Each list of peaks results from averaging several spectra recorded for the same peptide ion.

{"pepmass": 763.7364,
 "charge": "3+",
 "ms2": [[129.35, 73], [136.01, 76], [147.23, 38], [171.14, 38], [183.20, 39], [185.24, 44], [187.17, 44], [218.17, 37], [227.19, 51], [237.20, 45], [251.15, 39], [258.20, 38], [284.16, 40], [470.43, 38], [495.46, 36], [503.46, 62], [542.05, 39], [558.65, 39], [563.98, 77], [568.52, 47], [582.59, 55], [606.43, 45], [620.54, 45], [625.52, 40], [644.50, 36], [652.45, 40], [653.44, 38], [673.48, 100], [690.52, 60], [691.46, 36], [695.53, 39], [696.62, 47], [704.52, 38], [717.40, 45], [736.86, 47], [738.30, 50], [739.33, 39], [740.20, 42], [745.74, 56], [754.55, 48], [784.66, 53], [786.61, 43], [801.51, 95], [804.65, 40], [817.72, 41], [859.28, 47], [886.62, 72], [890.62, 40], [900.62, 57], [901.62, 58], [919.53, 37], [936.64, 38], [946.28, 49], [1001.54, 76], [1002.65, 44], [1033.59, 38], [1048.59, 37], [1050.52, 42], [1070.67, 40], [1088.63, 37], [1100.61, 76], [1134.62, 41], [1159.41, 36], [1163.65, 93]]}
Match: IGIVAHFYM(ox)DPEVQGILTAAK
Match probability: 99%
Mods: oxidation on M9
Chemical formula: C105H165N25O30S
Monoisotopic mass: 2288.1875 Da
Intensity explained: 29%
Bonds covered: 12 of 20
Order taken from the database: V4-Y8, P11-E12, G15-I16, L17-A19
Annotation: {"imm(Y)": 136.01, "y1": 147.23, "b2": 171.14, "y2": 218.17, "b3": 284.16, "y5": 503.46, "y11++": 563.98, "b10++": 582.59, "y7": 673.48, "y8": 801.51, "y9": 900.62, "b8": 901.62, "b9": 1048.59, "y20++": 1088.63, "b10": 1163.65}

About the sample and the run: The biological source of the sample is Zea mays. The spectra were recorded with HCD fragmentation. Fragments were measured at unit resolution, so match them within 0.5 m/z.